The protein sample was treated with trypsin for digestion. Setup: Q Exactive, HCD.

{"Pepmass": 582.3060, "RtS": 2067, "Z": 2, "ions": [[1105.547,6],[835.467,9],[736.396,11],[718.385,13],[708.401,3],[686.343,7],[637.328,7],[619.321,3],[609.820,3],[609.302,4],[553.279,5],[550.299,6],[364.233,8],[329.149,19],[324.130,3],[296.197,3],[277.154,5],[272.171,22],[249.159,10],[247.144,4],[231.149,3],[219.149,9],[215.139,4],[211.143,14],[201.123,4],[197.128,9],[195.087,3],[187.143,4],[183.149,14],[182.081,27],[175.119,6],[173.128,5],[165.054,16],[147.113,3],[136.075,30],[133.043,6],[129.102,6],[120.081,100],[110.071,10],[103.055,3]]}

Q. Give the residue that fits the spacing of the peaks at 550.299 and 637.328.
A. The residue mass of serine (S) is 87.032, which matches the gap of 87.029.

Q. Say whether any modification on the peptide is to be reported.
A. Modifications to report: none.

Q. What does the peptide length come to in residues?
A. Residue count: 10.

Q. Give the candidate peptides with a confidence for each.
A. ILHGESVVFY (firm)

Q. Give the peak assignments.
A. 110.071 = immonium H | 120.081 = immonium F | 136.075 = immonium Y | 182.081 = y1 | 195.087 = int(HG) | 219.149 = int(VF-CO) | 247.144 = int(VF) | 324.130 = int(HGE) | 329.149 = y2 | 364.233 = b3 | 550.299 = b5 | 619.321 = b6-H2O | 637.328 = b6 | 708.401 = a7 | 718.385 = b7-H2O | 736.396 = b7 | 835.467 = b8